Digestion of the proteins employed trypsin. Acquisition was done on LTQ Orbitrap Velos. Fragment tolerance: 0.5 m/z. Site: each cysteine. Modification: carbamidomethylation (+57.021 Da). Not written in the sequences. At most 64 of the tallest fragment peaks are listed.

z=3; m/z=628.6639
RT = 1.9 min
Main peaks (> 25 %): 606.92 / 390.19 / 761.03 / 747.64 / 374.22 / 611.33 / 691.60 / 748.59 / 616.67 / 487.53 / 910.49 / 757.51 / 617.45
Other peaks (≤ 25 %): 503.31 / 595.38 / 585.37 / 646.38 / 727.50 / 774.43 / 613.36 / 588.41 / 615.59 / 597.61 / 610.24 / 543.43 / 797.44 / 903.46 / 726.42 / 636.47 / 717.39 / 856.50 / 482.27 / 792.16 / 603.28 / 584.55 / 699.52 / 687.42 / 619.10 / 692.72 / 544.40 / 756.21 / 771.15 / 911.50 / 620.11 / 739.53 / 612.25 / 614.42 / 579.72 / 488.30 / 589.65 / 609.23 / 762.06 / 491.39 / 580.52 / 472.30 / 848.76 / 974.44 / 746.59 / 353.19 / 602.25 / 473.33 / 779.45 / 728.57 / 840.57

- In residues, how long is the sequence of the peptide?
  The peptide is 16 residues long.

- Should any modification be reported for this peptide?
  Yes, modified as follows: methylation on E12.

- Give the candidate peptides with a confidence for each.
  ELQEIIAIAEQE[+14.0157]LNEK
Assignment confidence: good

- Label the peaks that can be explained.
  b3-H2O = 353.19, y3 = 390.19, a4 = 472.30, b4-H2O or b9-H2O++ = 482.27, b9++ = 491.39, y4 = 503.31, a5 = 585.37, b5 = 613.36, y11++ = 636.47, y5 = 646.38, b12++ = 691.60, b6 = 726.42, b13++ = 747.64, y13++ = 757.51, y6 = 774.43, b7-H2O = 779.45, b7 = 797.44, y7 = 903.46, b8 = 910.49, b8 13C = 911.50, y8 = 974.44

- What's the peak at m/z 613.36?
  m/z 613.36 is assigned as b5, that is, the first 5 residues (ELQEI), charge 1+.

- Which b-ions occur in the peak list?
  b5, b6, b7, b8, b9, b12 and b13.

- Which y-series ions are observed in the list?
  y3, y4, y5, y6, y7, y8, y11 and y13.

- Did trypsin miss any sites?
  There are none.